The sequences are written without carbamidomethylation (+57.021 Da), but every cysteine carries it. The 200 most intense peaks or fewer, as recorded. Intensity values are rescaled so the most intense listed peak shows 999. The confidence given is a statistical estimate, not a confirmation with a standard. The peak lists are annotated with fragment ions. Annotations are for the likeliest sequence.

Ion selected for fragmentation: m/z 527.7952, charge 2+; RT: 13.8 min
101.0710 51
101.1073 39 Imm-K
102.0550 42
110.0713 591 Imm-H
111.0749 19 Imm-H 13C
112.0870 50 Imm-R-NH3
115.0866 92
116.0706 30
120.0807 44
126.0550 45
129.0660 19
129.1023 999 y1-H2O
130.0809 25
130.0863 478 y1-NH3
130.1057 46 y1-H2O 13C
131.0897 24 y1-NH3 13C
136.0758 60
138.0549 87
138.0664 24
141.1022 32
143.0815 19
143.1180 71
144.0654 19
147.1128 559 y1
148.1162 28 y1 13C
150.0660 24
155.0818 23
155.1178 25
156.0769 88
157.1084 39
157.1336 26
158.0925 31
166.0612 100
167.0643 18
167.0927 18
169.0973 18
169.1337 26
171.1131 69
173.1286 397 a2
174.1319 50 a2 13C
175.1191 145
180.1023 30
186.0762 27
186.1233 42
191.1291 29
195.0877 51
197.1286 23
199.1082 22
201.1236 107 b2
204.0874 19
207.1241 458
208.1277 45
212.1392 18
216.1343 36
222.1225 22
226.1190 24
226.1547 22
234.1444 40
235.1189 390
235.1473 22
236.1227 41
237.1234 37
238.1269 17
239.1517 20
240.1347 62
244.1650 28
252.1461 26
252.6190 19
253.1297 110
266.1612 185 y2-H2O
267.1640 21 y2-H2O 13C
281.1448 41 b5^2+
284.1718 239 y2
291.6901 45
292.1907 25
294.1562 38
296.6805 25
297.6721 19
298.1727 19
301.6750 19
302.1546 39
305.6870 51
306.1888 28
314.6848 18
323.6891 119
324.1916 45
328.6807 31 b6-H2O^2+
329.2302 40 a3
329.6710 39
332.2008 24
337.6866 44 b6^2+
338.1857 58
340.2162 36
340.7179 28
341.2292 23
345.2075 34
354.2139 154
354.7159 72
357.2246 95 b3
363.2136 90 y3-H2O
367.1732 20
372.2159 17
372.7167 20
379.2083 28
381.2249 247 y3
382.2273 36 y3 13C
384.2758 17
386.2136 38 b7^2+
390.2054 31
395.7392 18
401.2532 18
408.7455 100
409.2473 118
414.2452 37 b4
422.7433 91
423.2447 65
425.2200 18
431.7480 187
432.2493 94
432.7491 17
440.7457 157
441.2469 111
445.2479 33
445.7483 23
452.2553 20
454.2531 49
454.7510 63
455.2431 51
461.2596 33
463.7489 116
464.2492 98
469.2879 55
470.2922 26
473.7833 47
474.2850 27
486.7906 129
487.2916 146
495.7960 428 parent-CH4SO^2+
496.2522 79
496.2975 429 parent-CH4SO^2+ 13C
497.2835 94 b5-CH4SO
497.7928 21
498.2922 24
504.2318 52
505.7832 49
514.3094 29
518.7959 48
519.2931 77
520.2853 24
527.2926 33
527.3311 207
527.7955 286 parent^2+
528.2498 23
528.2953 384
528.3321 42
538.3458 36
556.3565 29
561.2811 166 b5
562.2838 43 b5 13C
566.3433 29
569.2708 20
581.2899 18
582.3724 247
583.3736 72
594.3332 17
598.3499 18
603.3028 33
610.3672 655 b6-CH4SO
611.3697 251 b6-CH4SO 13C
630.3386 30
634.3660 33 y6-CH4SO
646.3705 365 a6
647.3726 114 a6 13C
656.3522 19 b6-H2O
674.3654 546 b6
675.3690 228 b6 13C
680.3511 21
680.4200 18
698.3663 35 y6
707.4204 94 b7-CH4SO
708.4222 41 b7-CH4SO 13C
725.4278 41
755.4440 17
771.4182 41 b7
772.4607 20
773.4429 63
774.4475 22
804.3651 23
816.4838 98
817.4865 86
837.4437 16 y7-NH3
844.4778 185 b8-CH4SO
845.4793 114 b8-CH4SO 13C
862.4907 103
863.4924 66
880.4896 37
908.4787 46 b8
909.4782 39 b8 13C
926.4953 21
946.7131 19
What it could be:
#1 TVRGM[+15.9949]LPHK (confidence 99%)
Modifications: oxidation on M5 | Precursor mass error: +0.5 ppm | Intensity explained: 52% | From protein: Large ribosomal subunit protein uL13 (RPL13A, P40429) | Residues: 83-91 | Protein's organism: Homo sapiens

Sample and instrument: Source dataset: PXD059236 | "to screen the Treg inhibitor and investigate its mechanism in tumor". The sample was prepared from Homo sapiens. Sample conditions: strain: HEK293T expressing RUNX1-Clu-Myc; genotype: overexpression of RUNX1-Clu-Myc; treatment: MG132 then Lanatoside C; dose: MG132 5 µM; time: MG132 1 h, then Lanatoside C 6 h. Proteins were subjected to digestion with trypsin. Mass spectrometer: Orbitrap Fusion Lumos. Fragmentation method: HCD.